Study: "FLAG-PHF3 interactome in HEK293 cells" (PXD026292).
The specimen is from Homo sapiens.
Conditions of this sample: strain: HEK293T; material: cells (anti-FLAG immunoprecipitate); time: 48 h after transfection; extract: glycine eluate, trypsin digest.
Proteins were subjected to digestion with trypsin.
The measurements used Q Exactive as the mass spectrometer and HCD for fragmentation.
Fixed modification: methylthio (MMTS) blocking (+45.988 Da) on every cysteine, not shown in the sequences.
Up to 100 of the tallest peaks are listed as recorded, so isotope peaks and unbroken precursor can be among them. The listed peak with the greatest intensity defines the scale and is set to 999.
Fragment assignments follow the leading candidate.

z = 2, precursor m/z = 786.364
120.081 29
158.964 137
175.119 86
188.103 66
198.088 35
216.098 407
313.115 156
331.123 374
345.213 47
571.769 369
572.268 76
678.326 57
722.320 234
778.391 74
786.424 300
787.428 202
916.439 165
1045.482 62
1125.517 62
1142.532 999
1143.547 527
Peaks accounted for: 120.081 = imm(F), 175.119 = y1, 188.103 = a2, 198.088 = b2-H2O, 216.098 = b2, 313.115 = b3-H2O, 331.123 = b3, 571.769 = y9²⁺, 572.268 = y9²⁺ 13C, 916.439 = y7, 1045.482 = y8, 1125.517 = y9-NH3, 1142.532 = y9
ID: NTDVPESQQNFHR, probability 99%
Mods: none
Formula: C65H98N22O24
Monoisotopic mass: 1570.7124 Da
Bonds covered: 6 of 12
From protein: PHD finger protein 3 (PHF3, Q92576)
Location: 531-543
Measured neutral mass: 1570.713 Da
Residues whose order the peaks leave open: N1-T2, S7-H12